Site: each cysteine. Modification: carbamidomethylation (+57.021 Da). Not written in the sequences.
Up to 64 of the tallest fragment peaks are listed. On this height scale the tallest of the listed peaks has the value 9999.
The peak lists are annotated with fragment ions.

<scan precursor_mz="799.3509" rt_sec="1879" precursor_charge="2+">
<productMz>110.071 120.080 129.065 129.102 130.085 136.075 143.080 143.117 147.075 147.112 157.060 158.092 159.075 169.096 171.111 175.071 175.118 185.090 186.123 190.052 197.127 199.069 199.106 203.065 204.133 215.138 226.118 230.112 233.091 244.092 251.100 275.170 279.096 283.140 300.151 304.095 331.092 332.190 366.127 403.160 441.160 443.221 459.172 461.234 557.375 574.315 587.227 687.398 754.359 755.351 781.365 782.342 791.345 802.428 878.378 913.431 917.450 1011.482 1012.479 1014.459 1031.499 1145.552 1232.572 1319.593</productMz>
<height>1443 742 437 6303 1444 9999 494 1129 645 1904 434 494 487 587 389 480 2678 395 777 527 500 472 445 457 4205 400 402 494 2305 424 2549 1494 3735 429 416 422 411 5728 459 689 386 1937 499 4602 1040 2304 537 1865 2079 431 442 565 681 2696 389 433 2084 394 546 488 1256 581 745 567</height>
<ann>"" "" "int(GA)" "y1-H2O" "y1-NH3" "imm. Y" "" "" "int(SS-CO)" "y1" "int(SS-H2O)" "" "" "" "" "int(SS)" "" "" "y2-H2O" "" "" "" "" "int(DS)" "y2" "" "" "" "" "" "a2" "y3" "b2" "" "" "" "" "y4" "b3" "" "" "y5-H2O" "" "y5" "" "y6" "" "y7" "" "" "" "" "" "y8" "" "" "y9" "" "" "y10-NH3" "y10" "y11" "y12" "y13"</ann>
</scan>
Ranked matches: {"YDSSNNN(deam)DLIEGAGK": 0.98}
Modified residues: deamidation on N7
Mass error: -1.9 ppm
Intensity explained: 70%
Cleavages seen: 13 of 14
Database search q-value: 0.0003
Precursor neutral mass: 1596.687 Da
Order taken from the database: Y1-D2

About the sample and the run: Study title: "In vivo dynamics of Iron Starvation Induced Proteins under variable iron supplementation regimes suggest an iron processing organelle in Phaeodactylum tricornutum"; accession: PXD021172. Source organism: Phaeodactylum tricornutum. Sample conditions: material: cells. The protease used was trypsin. The mass spectrometer was Q Exactive Plus.